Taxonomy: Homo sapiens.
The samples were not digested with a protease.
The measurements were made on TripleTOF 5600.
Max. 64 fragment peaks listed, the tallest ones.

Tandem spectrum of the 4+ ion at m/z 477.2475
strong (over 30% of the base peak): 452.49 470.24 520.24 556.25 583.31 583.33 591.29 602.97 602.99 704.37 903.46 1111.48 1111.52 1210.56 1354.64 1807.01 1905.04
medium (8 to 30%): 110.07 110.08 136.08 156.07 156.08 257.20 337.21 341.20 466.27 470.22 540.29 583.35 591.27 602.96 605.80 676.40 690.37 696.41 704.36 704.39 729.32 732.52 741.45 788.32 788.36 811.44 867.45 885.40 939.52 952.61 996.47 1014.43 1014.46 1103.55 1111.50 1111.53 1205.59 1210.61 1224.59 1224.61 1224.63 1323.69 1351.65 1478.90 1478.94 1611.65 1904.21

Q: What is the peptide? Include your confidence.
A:
1) VPEGVHALYEDILEGKH	99%

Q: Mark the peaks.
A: 156.08 y1, 341.20 y3, 470.24 y4, 583.31 y5, 696.41 y6, 811.44 y7, 1103.55 y9, 602.97 y16+++, 452.49 y16++++, 690.37 b7, 1210.56 b11, 605.80 b11++, 1323.69 b12, 704.36 y12-NH3++, 867.45 b16-NH3++, 591.29 PEGVHA internal, 110.07 immonium H, 136.08 immonium Y